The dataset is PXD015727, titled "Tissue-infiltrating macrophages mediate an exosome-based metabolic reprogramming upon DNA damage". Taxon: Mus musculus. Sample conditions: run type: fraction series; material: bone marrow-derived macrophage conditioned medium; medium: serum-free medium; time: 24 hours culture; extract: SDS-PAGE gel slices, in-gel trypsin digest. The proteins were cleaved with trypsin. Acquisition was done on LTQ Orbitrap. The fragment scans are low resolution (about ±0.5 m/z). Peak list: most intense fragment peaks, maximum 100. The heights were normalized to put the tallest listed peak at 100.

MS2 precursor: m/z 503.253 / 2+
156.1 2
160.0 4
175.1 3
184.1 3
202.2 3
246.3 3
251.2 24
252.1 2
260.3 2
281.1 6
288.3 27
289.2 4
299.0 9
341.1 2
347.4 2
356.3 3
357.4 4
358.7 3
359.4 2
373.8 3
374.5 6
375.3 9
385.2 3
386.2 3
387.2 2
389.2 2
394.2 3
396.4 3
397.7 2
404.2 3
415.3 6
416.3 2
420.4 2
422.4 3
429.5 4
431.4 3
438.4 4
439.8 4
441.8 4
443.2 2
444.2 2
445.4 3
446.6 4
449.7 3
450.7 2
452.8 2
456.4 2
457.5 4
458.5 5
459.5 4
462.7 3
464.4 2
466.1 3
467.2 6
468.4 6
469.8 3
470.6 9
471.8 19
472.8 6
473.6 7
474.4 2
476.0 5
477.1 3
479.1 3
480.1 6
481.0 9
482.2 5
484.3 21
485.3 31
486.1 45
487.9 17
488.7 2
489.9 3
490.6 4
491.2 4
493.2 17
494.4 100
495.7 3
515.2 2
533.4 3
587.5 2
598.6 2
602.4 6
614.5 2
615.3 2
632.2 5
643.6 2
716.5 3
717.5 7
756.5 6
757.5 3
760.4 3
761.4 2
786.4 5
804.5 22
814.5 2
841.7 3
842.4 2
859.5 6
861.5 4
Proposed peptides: {"(+57.02)-SGSDEVQVK": "80%"}
Neutral mass: 1004.491 Da
Interpreted peaks:
m/z 246.3: y2
m/z 602.4: y5
m/z 717.5: y6
m/z 804.5: y7
m/z 861.5: y8
m/z 202.2: b2
m/z 404.2: b4
m/z 760.4: b7
m/z 859.5: b8
m/z 356.3: y3-H2O
m/z 184.1: b2-H2O
m/z 842.4: b8-NH3
m/z 494.4: precursor-H2O++